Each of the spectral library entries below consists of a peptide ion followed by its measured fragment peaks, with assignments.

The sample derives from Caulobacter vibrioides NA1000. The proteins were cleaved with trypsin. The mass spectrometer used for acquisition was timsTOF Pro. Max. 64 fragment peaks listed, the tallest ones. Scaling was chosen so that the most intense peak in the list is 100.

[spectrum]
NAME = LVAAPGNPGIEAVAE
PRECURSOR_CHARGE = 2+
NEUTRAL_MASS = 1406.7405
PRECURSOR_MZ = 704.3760
213.162	4 (b2);
219.097	11 (y2);
242.151	4 (VAA internal);
284.194	22 (b3);
313.187	3;
327.234	7;
353.696	3;
355.232	24 (b4);
368.681	4;
372.190	3;
389.036	4;
389.202	3 (y4);
389.213	10;
397.202	9;
445.754	11;
468.243	14 (PGIEA internal);
497.340	4;
498.280	3;
501.766	4;
502.267	4;
523.788	4;
535.279	22;
567.313	18 (PGIEAV internal);
569.273	3;
578.324	5;
584.338	3;
606.321	3 (b7-NH3);
623.352	46 (b7);
638.343	14;
665.324	35;
678.356	10;
682.350	8;
695.340	4;
719.351	6;
736.359	29;
760.390	11 (b9-NH3);
768.398	4;
777.423	19 (b9);
779.451	6;
785.400	30 (y8);
807.396	7;
807.443	5;
808.417	5;
818.403	5;
835.426	35;
873.486	7 (b10-NH3);
878.431	12;
878.443	11;
890.504	21;
890.507	17 (b10);
906.463	25;
907.491	3;
977.509	14;
1019.550	65 (b11);
1020.540	16;
1048.540	9;
1053.521	21 (y11);
1072.591	7 (b12-H2O);
1073.568	4 (b12-NH3);
1090.588	100 (b12);
1161.675	5;
1189.647	30 (b13);
1294.651	6 (y14);
1390.673	4
Reliability: almost certain, 99%

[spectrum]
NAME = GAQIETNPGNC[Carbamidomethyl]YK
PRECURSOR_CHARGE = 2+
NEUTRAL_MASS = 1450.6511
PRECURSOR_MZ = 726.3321
257.125	30 (b3);
343.223	6;
355.051	4;
370.207	7 (b4);
371.188	8;
398.216	4;
426.237	4;
454.230	5;
470.205	12 (y3);
481.241	5 (b5-H2O);
489.265	7;
490.715	4;
499.252	17 (b5);
512.729	4;
521.172	4;
524.232	6;
574.690	8;
580.261	4;
582.289	7 (b6-H2O);
583.246	4;
584.248	16 (y4);
589.776	6;
592.215	6 (PGNC[Carbamidomethyl]Y internal);
593.329	5;
598.277	5 (y10²⁺);
599.288	14;
610.228	6;
616.344	4;
619.847	5;
628.769	5;
629.699	4;
636.692	4;
641.277	4 (y5);
645.782	5;
652.305	6;
653.297	9 (y11-H2O²⁺);
653.796	12 (y11-NH3²⁺);
657.853	4;
659.210	5;
660.724	4;
662.305	13 (y11²⁺);
662.764	5;
662.817	5;
673.307	4;
677.326	8;
679.295	5;
681.305	5;
682.304	8;
682.828	4;
696.321	17 (b7-H2O);
704.821	4;
714.341	22 (b7);
720.301	12;
738.320	100 (y6);
835.333	5 (y7-NH3);
852.360	29 (y7);
953.410	38 (y8);
955.423	5;
1064.445	13 (y9-H2O);
1082.455	67 (y9);
1195.541	25 (y10);
1433.637	31;
1450.640	24;
1452.677	13
Reliability: almost certain, 99%